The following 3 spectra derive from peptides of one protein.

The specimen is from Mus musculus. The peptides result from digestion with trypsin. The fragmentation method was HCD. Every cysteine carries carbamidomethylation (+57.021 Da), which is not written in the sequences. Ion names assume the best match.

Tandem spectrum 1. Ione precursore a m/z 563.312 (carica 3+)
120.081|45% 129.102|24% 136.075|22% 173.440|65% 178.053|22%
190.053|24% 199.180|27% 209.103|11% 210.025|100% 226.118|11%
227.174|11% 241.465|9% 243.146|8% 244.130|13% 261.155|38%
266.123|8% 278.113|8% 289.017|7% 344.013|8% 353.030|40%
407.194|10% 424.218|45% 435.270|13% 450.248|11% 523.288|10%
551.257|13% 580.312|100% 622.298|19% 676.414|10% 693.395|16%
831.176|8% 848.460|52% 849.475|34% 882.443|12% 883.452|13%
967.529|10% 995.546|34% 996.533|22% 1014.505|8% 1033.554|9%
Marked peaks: 261.155 y2 +NK | 424.218 y3 +Y | 523.288 y4 +V | 580.312 y5 +G | 693.395 y6 +I | 227.174 b2 +IL | 435.270 b4 +AH | 676.414 b6 +QL | 848.460 b8 +GD | 129.102 y1-H2O | 243.146 y2-H2O | 244.130 y2-NH3 | 407.194 y3-NH3 | 199.180 a2 | 209.103 internal AH | 266.123 internal HQ | 278.113 internal YN | 450.248 internal LAHQ | 120.081 immonium F | 136.075 immonium Y
Top hit: ILAHQLGDFIGVYNK
Match confidence: 99%

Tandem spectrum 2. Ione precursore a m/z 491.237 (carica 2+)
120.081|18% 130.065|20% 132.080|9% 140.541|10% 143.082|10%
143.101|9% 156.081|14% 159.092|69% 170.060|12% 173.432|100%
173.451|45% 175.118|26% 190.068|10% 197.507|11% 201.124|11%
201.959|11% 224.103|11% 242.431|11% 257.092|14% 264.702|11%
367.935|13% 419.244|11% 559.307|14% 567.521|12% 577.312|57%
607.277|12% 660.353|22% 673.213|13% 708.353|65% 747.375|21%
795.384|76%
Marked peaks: 175.118 y1 +R | 419.244 y3 +ML | 577.312 y5 +SA | 708.353 y6 +M | 795.384 y7 +S | 559.307 y5-H2O | 159.092 immonium W
Top hit: WSMSAMLR
Match confidence: 99%

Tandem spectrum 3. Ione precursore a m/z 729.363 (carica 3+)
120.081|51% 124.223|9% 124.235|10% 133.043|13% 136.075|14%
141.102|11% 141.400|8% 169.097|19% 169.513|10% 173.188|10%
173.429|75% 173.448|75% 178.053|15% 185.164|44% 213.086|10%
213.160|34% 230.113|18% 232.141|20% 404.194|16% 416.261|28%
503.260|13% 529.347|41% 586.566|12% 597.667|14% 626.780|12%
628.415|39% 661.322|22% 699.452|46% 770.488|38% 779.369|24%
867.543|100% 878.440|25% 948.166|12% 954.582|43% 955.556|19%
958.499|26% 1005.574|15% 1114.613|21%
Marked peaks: 416.261 y3 +LQR | 529.347 y4 +L | 628.415 y5 +V | 699.452 y6 +A | 770.488 y7 +A | 867.543 y8 +P | 954.582 y9 +S | 1114.613 y10 +C | 213.160 b2 +LV | 185.164 a2 | 141.102 internal PA-CO | 169.097 internal PA | 120.081 immonium F | 133.043 immonium C(cam) | 136.075 immonium Y
Top hit: LVYTNCSSFCSPAAVLLQR
Match confidence: 99%

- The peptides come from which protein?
  Tubulin polyglutamylase TTLL5 (Ttll5, Q8CHB8).

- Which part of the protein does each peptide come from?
  WSMSAMLR (294-301), ILAHQLGDFIGVYNK (760-774), LVYTNCSSFCSPAAVLLQR (891-909).

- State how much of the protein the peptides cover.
  Coverage = 42/1328 residues = 3%.